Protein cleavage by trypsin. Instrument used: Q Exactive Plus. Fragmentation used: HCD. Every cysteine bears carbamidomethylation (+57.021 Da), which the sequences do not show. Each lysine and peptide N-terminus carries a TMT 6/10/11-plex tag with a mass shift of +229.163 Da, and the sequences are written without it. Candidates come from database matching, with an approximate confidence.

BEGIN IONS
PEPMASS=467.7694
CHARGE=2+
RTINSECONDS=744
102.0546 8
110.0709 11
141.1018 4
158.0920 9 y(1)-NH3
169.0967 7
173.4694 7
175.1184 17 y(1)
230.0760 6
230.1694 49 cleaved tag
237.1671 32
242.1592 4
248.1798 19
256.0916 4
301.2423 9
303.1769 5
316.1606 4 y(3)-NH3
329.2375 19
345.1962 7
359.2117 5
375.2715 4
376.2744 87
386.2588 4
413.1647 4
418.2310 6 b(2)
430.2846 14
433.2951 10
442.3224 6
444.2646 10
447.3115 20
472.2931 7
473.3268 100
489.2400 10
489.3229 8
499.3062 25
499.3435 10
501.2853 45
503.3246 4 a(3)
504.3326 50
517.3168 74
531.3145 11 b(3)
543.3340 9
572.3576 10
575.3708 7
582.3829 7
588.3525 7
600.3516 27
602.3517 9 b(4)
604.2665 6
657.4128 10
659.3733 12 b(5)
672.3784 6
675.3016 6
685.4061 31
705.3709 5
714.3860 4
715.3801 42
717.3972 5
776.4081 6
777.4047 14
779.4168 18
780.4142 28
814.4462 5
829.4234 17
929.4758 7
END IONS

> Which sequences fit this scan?
GMLAGTR
Certainty: secure, 98%
Likely also present: DVGVDNAGAK, charge 3, m/z 468.60; its peaks: 376.2744 [y(1)], 444.2646 [b(2)], 447.3115 [y(2)], 501.2853 [b(3)], 504.3326 [y(3)], 575.3708 [y(4)], 600.3516 [b(4)], 715.3801 [b(5)], 829.4234 [b(6)]